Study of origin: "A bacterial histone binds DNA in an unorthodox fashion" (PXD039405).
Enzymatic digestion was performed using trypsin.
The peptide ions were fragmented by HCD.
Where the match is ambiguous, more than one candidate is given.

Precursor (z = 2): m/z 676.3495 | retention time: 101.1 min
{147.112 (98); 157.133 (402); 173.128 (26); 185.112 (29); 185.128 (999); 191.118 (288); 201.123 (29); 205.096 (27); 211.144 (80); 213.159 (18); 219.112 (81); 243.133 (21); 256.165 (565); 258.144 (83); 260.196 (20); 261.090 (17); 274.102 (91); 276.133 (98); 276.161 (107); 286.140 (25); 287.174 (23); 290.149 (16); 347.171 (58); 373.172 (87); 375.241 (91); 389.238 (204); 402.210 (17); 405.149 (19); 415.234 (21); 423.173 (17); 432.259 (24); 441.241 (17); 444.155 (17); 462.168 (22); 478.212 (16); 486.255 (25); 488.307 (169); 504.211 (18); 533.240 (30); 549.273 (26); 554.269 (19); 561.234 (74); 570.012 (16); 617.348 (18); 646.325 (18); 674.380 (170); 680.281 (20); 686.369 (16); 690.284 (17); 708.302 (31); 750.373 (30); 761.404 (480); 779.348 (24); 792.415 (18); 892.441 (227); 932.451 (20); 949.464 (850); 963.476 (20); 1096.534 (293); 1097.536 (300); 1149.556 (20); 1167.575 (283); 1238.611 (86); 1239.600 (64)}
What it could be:
  LAAFGMSGEVIEK: confident
Molecular formula: C60H98N14O19S
Theoretical neutral mass: 1350.6853 Da
Bond coverage: 12 of 12
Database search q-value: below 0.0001
Protein: Nitrogen fixation protein NifA (B9G79_17515, A0A1Z3NCQ1)
Protein's organism: Bdellovibrio bacteriovorus
Measured neutral mass: 1350.684 Da
Fragment ions:
{147.112 (98) <y1>; 157.133 (402) <a2>; 173.128 (26) <none>; 185.112 (29) <none>; 185.128 (999) <b2>; 191.118 (288) <int. AF-CO>; 201.123 (29) <none>; 205.096 (27) <int. FG>; 211.144 (80) <none>; 213.159 (18) <int. VI>; 219.112 (81) <int. AF>; 243.133 (21) <int. IE>; 256.165 (565) <b3>; 258.144 (83) <y2-H2O>; 260.196 (20) <none>; 261.090 (17) <none>; 274.102 (91) <int. SGE>; 276.133 (98) <int. AFG>; 276.161 (107) <y2>; 286.140 (25) <int. GEV>; 287.174 (23) <none>; 290.149 (16) <int. AAF>; 347.171 (58) <int. AAFG>; 373.172 (87) <int. SGEV>; 375.241 (91) <none>; 389.238 (204) <y3>; 402.210 (17) <none>; 405.149 (19) <none>; 415.234 (21) <none>; 423.173 (17) <none>; 432.259 (24) <none>; 441.241 (17) <none>; 444.155 (17) <none>; 462.168 (22) <none>; 478.212 (16) <none>; 486.255 (25) <none>; 488.307 (169) <y4>; 504.211 (18) <none>; 533.240 (30) <none>; 549.273 (26) <none>; 554.269 (19) <none>; 561.234 (74) <none>; 570.012 (16) <none>; 617.348 (18) <y5>; 646.325 (18) <none>; 674.380 (170) <y6>; 680.281 (20) <none>; 686.369 (16) <none>; 690.284 (17) <none>; 708.302 (31) <none>; 750.373 (30) <none>; 761.404 (480) <y7>; 779.348 (24) <none>; 792.415 (18) <none>; 892.441 (227) <y8>; 932.451 (20) <y9-NH3>; 949.464 (850) <y9>; 963.476 (20) <none>; 1096.534 (293) <y10>; 1097.536 (300) <y10 isotope>; 1149.556 (20) <y11-H2O>; 1167.575 (283) <y11>; 1238.611 (86) <y12>; 1239.600 (64) <none>}